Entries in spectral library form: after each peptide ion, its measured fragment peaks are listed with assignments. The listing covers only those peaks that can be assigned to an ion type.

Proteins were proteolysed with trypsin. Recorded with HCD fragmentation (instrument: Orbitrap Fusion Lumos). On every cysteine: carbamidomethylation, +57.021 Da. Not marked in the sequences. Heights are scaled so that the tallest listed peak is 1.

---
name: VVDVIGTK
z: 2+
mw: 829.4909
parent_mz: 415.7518
mz: [129.102, 130.086, 147.112, 159.076, 171.149, 187.107, 199.144, 201.123, 215.102, 230.150, 248.160, 254.150, 272.160, 287.171, 305.181, 314.171, 328.186, 385.208, 400.255, 418.265, 499.321, 517.334, 614.350, 632.360, 713.416, 731.427]
RelativeIntensity: [0.105, 0.036, 0.106, 0.018, 1.000, 0.094, 0.169, 0.023, 0.093, 0.032, 0.107, 0.011, 0.030, 0.049, 0.400, 0.131, 0.028, 0.045, 0.025, 0.276, 0.016, 0.145, 0.069, 0.974, 0.030, 0.342]
ann: ["y1-H2O", "y1-NH3", "y1", "GT internal", "a2", "VD-CO internal", "b2", "y4-NH3++", "VD internal", "y2-H2O", "y2", "IGT-H2O internal", "IGT internal", "y3-H2O", "y3", "b3", "DVI internal", "DVIG internal", "y4-H2O", "y4", "y5-H2O", "y5", "y6-H2O", "y6", "y7-H2O", "y7"]
Estimated confidence: almost certain, 99%

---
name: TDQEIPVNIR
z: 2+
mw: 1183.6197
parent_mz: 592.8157
mz: [175.118, 189.086, 199.071, 217.081, 299.687, 311.171, 327.130, 327.202, 345.140, 353.182, 371.192, 373.135, 402.245, 446.187, 456.171, 457.155, 474.182, 475.773, 559.270, 581.339, 587.266, 598.365, 711.449, 822.481, 840.491, 951.522, 968.547]
RelativeIntensity: [0.102, 0.023, 0.017, 0.068, 0.056, 0.022, 0.028, 0.060, 0.092, 0.018, 0.041, 0.031, 0.027, 0.033, 0.044, 0.034, 0.171, 0.086, 0.017, 0.035, 0.031, 1.000, 0.205, 0.023, 0.185, 0.035, 0.070]
ann: ["y1", "a2", "b2-H2O", "b2", "y5++", "PVN internal", "b3-H2O", "VNI internal", "b3", "QEI-H2O internal", "QEI internal", "DQE internal", "y3", "a4", "b4-H2O", "b4-NH3", "b4", "y8-H2O++", "a5", "y5-NH3", "b5", "y5", "y6", "y7-H2O", "y7", "y8-NH3", "y8"]
Estimated confidence: highly likely, 90%
Also possible: TDQEIPVINR - less likely, 5%